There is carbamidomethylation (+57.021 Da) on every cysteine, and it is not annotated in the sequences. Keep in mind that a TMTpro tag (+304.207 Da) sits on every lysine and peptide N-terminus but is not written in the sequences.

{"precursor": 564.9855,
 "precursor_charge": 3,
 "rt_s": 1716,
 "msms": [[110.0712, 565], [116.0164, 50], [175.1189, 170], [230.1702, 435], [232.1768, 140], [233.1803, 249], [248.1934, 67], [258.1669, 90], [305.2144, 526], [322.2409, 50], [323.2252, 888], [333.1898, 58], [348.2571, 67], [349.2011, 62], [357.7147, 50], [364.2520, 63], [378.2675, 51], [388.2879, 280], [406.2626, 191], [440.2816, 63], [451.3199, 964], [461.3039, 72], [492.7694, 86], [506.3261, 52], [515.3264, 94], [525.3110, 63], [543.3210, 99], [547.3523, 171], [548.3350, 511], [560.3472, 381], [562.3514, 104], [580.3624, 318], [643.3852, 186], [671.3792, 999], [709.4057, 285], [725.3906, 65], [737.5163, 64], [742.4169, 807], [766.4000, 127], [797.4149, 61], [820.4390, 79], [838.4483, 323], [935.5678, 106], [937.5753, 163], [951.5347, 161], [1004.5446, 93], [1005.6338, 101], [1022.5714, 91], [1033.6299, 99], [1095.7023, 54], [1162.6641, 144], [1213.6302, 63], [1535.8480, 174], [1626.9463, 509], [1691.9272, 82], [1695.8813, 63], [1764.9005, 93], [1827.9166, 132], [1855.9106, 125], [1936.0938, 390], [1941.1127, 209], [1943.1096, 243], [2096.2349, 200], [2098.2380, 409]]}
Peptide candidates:
* THQALEEEK: confident
Modified residues: only the fixed ones
Chemical formula: C61[13C]14H123N15[15N]4O24
Monoisotopic mass: 1691.9339 Da
Precursor error: +0.4 ppm
Bond coverage: 8 of 8
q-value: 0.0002
Observed mass: 1691.935 Da
Residues the ladder does not order: none
Labelled peaks: 110.0712 is imm(H), 305.2144 is tag ion, 378.2675 is a1, 406.2626 is b1, 451.3199 is y1, 515.3264 is a2, 525.3110 is b2-18, 543.3210 is b2, 562.3514 is y2-18, 580.3624 is y2, 643.3852 is a3, 671.3792 is b3, 709.4057 is y3, 725.3906 is b4-17, 742.4169 is b4, 820.4390 is y4-18, 838.4483 is y4, 951.5347 is y5, 1022.5714 is y6

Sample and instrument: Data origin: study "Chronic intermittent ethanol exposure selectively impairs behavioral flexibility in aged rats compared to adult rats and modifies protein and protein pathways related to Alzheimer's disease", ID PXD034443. The sample under study is from Rattus norvegicus. Conditions of this sample: material: hippocampus; time: aged (70 weeks old at start); tmt mix: ethanol gavage and water gavage rats; fraction: 16. The protease here was trypsin. Which instrument? Q Exactive HF.